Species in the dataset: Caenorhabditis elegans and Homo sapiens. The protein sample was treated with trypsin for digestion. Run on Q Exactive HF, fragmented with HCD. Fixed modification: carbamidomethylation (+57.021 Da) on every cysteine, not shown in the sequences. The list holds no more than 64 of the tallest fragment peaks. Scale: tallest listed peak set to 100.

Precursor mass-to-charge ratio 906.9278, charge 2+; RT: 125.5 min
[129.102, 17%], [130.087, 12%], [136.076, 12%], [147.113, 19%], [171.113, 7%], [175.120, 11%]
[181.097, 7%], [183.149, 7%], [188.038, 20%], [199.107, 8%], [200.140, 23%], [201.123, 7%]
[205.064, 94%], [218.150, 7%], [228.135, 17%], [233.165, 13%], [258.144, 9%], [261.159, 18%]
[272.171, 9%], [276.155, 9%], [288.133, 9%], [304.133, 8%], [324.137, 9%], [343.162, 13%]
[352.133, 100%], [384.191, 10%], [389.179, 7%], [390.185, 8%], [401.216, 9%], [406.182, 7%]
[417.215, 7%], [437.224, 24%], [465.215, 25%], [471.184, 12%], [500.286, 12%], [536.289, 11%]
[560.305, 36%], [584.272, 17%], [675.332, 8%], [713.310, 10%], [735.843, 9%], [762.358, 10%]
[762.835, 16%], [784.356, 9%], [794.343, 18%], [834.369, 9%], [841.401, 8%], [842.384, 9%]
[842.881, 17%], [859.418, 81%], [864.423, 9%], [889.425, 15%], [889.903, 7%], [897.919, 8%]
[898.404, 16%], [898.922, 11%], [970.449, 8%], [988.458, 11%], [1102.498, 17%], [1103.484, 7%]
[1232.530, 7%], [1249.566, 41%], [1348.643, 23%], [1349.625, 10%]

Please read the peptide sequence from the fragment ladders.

Since the precursor at m/z 906.9278 has charge 2+, its neutral mass is 1811.841 Da.

Starting from water plus a proton (19.018), the y series reads from the C-terminus:
y1 147.113: +128.095 = K
y2 276.155: +129.042 = E
y(n) 560.305: +284.150 = a gap (could be Q + R, in either order)
y(n) 675.332: +115.027 = D
y(n) 762.358: +87.026 = S
y(n) 859.418: +97.060 = P
y(n) 988.458: +129.040 = E
y(n) 1102.498: +114.040 = N
y(n) 1249.566: +147.068 = F
y(n) 1348.643: +99.077 = V
Last y -> MH+ (whole peptide): 464.21 = an unresolved gap

The b-ion series, read from the N-terminus, with a start of 1.007 (one proton):
b2 205.064: +204.057 = a gap (could be G + M(+15.99), in either order)
b3 352.133: +147.069 = F
b4 465.215: +113.082 = L/I

Combined: {204.057}FLVFNEPSD{284.150}EK. These steps give only the mass of each gap. Read L as L or I.

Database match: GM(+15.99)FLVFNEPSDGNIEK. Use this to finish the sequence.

204.057 Da is GM(+15.99), whose residues add up to 204.057.
284.150 Da is GNI, whose residues add up to 284.148.
Total: 1811.840 Da calculated, 1811.841 Da from the precursor.

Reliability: 0.99
What each peak is: y1 = 147.113 | y2 = 276.155 | y5 = 560.305 | y6 = 675.332 | y7 = 762.358 | y8 = 859.418 | y9 = 988.458 | y10 = 1102.498 | y11 = 1249.566 | y12 = 1348.643 | b2 = 205.064 | b3 = 352.133 | b4 = 465.215 | y1-H2O = 129.102 | y1-NH3 = 130.087 | y2-H2O = 258.144 | y8-H2O = 841.401 | y8-NH3 = 842.384 | y9-H2O = 970.449 | y11-NH3 = 1232.530 | b3-CH4SO = 288.133 | b4-CH4SO = 401.216 | b5-CH4SO = 500.286 | a3 = 324.137 | a4 = 437.224 | p-H2O++ = 897.919 | p-NH3++ = 898.404 | int. NI-CO = 200.140 | int. NI = 228.135 | int. FL-CO = 233.165 | int. FL = 261.159 | int. PSDGN = 471.184